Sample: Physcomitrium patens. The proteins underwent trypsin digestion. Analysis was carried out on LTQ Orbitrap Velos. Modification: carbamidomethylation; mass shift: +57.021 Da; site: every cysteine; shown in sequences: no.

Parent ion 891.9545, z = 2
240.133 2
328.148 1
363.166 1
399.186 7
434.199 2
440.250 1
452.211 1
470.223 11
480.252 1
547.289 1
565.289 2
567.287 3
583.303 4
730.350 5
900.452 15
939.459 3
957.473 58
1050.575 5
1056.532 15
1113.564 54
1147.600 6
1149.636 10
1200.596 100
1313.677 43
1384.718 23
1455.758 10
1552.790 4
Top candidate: [Acetyl]-STPAALSGVGGLYSGFTR [near certain, 99%]
Modifications: acetylation on the N-terminus
Calculated monoisotopic mass: 1781.8948 Da
Matched intensity: 93%
Cleavages seen: 12 of 17
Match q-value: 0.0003
From protein: Rhomboid-like protein 19 (LOC112293062, A0A2K1J751)
Protein positions: 2-19
Species: Physcomitrium patens
Neutral mass: 1781.894 Da
Residues the ladder does not order: S1-T2, G11-L12, G15-R18
Peak annotations: 240.133 [int. PAA]; 328.148 [b3+]; 399.186 [b4+]; 440.250 [int. PAALS]; 452.211 [b5-H2O+]; 470.223 [b5+]; 480.252 [y4+]; 565.289 [b6-H2O+]; 567.287 [y5+]; 583.303 [b6+]; 730.350 [y6+]; 900.452 [y8+]; 939.459 [y9-H2O+]; 957.473 [y9+]; 1056.532 [y10+]; 1113.564 [y11+]; 1200.596 [y12+]; 1313.677 [y13+]; 1384.718 [y14+]; 1455.758 [y15+]; 1552.790 [y16+]